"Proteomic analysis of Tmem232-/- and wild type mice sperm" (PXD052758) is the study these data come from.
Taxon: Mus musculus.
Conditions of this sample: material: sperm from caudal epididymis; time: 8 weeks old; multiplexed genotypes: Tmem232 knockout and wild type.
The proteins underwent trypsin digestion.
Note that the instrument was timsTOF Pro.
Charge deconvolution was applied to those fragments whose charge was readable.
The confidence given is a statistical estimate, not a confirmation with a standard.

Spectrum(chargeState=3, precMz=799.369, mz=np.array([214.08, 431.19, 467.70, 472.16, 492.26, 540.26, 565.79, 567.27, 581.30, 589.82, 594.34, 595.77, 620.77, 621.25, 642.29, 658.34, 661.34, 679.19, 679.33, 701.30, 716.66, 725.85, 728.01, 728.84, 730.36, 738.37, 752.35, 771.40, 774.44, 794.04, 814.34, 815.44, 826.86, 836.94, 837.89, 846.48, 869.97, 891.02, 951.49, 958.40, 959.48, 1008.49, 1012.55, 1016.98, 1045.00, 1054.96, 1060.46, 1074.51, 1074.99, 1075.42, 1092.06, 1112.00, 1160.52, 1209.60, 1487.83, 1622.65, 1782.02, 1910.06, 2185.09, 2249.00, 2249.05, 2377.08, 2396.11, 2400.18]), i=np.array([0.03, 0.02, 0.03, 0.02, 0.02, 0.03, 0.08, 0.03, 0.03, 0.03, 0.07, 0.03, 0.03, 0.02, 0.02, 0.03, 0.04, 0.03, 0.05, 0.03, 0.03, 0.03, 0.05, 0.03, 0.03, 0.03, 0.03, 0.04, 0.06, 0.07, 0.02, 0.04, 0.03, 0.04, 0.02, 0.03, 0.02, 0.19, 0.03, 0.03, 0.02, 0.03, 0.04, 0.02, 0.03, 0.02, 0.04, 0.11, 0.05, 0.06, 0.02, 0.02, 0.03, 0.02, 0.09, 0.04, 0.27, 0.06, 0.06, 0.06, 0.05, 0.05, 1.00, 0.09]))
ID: FTDDDKTDHLSW(+31.99)EWNLTIK
Match confidence: speculative, 35%
Competing matches: none of these - fair, 65%
Neutral mass: 2395.085 Da
Ions assigned:
mz,ion
1074.51,y17++
774.44,y6
1075.42,b9
2249.05,y18
661.34,y10++
1622.65,b13
1060.46,b17-NH3++
716.66,y17+++
837.89,y13++
1016.98,y16++
959.48,y15++